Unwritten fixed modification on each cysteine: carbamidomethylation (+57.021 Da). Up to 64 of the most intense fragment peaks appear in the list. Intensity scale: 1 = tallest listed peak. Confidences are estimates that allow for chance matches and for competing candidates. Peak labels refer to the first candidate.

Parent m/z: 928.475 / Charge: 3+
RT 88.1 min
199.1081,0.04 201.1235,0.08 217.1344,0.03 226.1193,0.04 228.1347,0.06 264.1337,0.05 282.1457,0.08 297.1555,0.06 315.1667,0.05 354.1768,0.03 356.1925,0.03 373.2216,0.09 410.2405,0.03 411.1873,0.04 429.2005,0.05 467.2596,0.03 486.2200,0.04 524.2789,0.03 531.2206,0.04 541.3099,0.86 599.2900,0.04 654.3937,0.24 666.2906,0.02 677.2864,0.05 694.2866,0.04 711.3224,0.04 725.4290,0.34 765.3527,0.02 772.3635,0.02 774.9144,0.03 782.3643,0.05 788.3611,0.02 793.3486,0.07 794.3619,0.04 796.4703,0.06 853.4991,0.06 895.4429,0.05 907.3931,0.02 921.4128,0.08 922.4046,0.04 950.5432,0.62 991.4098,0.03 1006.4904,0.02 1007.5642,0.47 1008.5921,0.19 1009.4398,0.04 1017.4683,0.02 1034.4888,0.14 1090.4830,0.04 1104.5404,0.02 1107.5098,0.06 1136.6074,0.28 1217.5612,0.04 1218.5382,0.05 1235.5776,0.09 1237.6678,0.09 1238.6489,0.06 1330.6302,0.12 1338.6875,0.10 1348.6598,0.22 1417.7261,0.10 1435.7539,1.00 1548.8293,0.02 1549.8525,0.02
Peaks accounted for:
- 373.2216: y3
- 541.3099: y5
- 654.3937: y6
- 725.4290: y7
- 796.4703: y8
- 853.4991: y9
- 950.5432: y10
- 1007.5642: y11
- 1136.6074: y12
- 1237.6678: y13
- 1338.6875: y14
- 1435.7539: y15
- 1548.8293: y16
- 774.9144: y16^2+
- 201.1235: b2
- 315.1667: b3
- 788.3611: b8
- 1107.5098: b11
- 1235.5776: b12
- 1348.6598: b13
- 356.1925: y3-NH3
- 524.2789: y5-NH3
- 467.2596: y10-NH3^2+
- 1417.7261: y15-H2O
- 1104.5404: y23-NH3^2+
- 297.1555: b3-H2O
- 599.2900: b6-NH3
- 991.4098: b10-NH3
- 1090.4830: b11-NH3
- 1217.5612: b12-H2O
- 1218.5382: b12-NH3
- 1330.6302: b13-H2O
- 199.1081: internal-PT
- 226.1193: internal-PGA
- 228.1347: internal-LN
- 410.2405: internal-PGAAL
- 429.2005: internal-PTTE
- 486.2200: internal-PTTEG
- 531.2206: internal-PFGN[+0.9840]GG
Assignment: SLNPFGN[+0.9840]GGYVQLPTTEGPGAALPAPTR
Conf.: probable
Formula: C124H191N33O40 | Monoisotopic mass: 2782.3926 Da | Intensity explained: 82% | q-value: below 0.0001 | Source protein: Protein transport protein SFT2 (SMACR_04295, A0A8S9A555) | Location: 38-65 | Protein's organism: Sordaria macrospora | Residues the ladder does not order: S1-L2, P4-G8, G9-V11, P24-A25, P26-R28

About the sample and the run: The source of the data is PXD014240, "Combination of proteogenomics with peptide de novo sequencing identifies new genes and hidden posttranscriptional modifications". Sample source (organism): Sordaria macrospora. Peptides were generated by digestion with trypsin.